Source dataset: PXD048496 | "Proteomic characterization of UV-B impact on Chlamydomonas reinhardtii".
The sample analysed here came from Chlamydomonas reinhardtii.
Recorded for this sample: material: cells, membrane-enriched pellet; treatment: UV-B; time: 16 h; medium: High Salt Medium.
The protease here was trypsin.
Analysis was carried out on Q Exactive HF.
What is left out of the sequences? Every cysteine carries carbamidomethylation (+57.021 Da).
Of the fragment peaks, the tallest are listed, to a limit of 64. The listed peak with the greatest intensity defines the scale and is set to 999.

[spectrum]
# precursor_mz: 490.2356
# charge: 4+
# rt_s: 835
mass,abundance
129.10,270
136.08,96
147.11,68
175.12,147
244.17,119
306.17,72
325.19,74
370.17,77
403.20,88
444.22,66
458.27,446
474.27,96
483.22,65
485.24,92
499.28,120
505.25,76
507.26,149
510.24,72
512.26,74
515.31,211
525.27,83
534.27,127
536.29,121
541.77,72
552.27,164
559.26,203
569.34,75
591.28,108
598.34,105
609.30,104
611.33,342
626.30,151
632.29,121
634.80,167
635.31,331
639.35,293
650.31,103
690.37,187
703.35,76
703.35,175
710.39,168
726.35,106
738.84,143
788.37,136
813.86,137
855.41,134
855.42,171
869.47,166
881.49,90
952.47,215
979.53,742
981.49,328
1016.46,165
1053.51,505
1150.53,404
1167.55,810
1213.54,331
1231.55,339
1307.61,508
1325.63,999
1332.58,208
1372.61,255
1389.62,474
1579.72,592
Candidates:
1) KAPSGQGTNTFDRFEM[Oxidation]R [90%]
Modified residues: oxidation on M16
Theoretical neutral mass: 1956.9112 Da
Mass error: +1.1 ppm
Intensity explained: 34%
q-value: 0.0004
Protein match: Small ribosomal subunit protein uS10 domain-containing protein (CHLRE_16g660150v5, A0A2K3CTK0)
Organism: Chlamydomonas reinhardtii
Precursor neutral mass: 1956.913 Da
Order not shown by the fragments: K1-Q6, G7-T8, F11-M16
Peak annotations: {"175.12": "y1", "534.27": "y4-CH4SO", "559.26": "y8^2", "609.30": "b7-NH3", "690.37": "y5-CH4SO", "952.47": "y7-CH4SO", "1016.46": "y7", "1053.51": "y8-CH4SO", "1167.55": "y9-CH4SO", "1213.54": "y9-H2O", "1231.55": "y9", "1325.63": "y11-CH4SO", "1389.62": "y11"}